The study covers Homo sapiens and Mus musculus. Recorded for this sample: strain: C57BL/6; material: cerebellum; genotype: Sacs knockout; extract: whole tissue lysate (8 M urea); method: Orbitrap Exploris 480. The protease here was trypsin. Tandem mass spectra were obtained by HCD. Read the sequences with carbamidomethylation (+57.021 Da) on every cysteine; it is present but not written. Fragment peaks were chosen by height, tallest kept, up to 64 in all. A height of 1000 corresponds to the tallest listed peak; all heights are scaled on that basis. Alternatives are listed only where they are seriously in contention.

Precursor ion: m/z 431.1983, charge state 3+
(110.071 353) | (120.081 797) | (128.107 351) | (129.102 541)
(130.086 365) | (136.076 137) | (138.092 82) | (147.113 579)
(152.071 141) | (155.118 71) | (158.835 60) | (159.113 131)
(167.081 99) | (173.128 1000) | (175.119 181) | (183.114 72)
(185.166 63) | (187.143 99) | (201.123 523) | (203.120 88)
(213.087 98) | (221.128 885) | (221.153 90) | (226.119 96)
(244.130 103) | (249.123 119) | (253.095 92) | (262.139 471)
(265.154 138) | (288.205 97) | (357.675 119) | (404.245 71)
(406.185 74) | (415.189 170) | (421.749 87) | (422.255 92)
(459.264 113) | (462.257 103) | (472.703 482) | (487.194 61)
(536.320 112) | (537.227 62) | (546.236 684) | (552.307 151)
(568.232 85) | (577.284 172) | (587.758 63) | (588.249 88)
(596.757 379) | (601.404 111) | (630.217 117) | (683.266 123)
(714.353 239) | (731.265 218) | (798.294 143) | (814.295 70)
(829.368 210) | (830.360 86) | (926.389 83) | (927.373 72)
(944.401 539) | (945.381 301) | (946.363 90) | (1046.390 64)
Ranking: {"VTFDDHDTVDK": 0.99}
Chemical formula: C55H82N14O22; Calculated mass: 1290.5728 Da; Error: +0.2 ppm; Matched intensity: 70%; Cleavages seen: 9 of 10; Precursor neutral mass: 1290.573 Da; Termini: one end was not made by the enzyme; Residues whose order the peaks leave open: T8-V9
Annotation:
- a2, 173.128
- int. TF-CO, 221.128
- imm. F, 120.081
- y9++, 546.236
- y1, 147.113
- y1-H2O, 129.102
- y8, 944.401
- b2, 201.123
- y8++, 472.703
- y2, 262.139
- y10++, 596.757
- y1-NH3, 130.086
- imm. H, 110.071
- y6, 714.353
- y7, 829.368
- y5, 577.284
- y7++, 415.189
- int. TF, 249.123
- y6++, 357.675
- y4, 462.257
- y2-H2O, 244.130
- int. DH, 253.095
- y10-NH3++, 588.249
- y8-H2O, 926.389
- y7-H2O++, 406.185
- y8-NH3, 927.373
- b2-H2O, 183.114
- y10-H2O++, 587.758
- y9-H2O++, 537.227